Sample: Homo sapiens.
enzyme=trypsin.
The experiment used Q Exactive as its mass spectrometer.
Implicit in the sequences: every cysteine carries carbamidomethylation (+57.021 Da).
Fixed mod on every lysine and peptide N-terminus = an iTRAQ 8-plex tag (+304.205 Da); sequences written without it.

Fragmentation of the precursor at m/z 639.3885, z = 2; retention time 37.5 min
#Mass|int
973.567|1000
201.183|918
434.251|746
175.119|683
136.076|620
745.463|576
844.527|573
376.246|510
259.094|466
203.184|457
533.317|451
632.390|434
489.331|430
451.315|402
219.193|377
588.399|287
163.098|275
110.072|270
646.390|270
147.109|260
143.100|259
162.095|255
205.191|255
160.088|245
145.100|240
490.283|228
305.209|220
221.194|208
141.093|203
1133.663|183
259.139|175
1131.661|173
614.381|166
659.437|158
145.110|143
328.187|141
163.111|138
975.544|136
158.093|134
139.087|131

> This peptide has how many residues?
Peptide length = 9 residues.

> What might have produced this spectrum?
EVVIVSATR (high, 98%)

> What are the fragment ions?
434.251 -> b1, 175.119 -> y1, 745.463 -> b4, 844.527 -> y8, 533.317 -> b2, 632.390 -> b3, 646.390 -> y6, 259.139 -> y2-NH3, 614.381 -> b3-H2O, 158.093 -> y1-NH3

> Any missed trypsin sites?
None present.

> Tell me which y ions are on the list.
y1, y6 and y8.